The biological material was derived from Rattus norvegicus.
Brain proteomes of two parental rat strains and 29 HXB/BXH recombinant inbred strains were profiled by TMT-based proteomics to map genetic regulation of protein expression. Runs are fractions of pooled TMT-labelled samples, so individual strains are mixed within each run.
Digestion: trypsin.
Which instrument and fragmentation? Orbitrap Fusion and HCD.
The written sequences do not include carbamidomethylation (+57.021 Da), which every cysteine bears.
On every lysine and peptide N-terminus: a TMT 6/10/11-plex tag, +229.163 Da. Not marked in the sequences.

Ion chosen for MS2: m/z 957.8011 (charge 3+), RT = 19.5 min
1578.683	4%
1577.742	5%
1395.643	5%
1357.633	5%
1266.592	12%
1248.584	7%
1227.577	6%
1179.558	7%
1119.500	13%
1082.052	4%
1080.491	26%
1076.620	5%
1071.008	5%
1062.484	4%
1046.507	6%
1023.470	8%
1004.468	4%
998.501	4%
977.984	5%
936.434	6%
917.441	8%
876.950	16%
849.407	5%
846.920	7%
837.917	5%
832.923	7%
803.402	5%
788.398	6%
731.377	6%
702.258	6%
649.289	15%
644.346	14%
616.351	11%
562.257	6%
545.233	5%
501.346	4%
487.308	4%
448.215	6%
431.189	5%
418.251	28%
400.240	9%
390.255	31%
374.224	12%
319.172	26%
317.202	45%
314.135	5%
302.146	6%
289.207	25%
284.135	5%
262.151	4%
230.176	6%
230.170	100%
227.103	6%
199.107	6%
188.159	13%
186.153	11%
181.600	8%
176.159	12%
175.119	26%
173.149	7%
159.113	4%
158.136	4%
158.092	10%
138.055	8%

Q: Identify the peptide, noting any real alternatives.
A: STPESGESDKESVGSSSISNEGSR
Probability: 0.99

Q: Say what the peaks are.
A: cleaved tag = 230.170 | b1+ = 317.202 | a2+ = 390.255 | b2+ = 418.251 | y11+ = 1080.491 | y1+ = 175.119 | y3+ = 319.172 | a1+ = 289.207 | y15++ = 876.950 | y6+ = 649.289 | b4+ = 644.346 | b9+ = 1119.500 | y13+ = 1266.592 | a4+ = 616.351 | y1-NH3+ = 158.092 | b2-H2O+ = 400.240 | y10+ = 1023.470 | b7+ = 917.441 | y12+ = 1179.558 | b12++ = 846.920 | y13-H2O+ = 1248.584 | PE internal = 227.103 | b17-H2O++ = 1046.507 | y9+ = 936.434 | y22++ = 1227.577 | y5+ = 562.257 | y4+ = 448.215 | TP internal = 199.107 | y3-NH3+ = 302.146 | b5+ = 731.377 | b6+ = 788.398 | y8+ = 849.407 | y17++ = 977.984 | y4-NH3+ = 431.189 | y5-NH3+ = 545.233 | b11++ = 803.402 | y14+ = 1395.643 | b12-H2O++ = 837.917 | PES internal = 314.135 | y19++ = 1071.008 | y2+ = 262.151 | a3+ = 487.308 | y11-H2O+ = 1062.484 | b8+ = 1004.468

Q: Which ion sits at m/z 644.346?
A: m/z 644.346 corresponds to b4+, i.e. the first 4 residues (STPE), charge 1+.

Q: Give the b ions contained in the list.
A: b1, b2, b4, b5, b6, b7, b8, b9, b11 and b12.

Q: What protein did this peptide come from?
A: ubiquitinyl hydrolase 1 (Otud7b, A0A0G2K5N0), residues 483 to 506.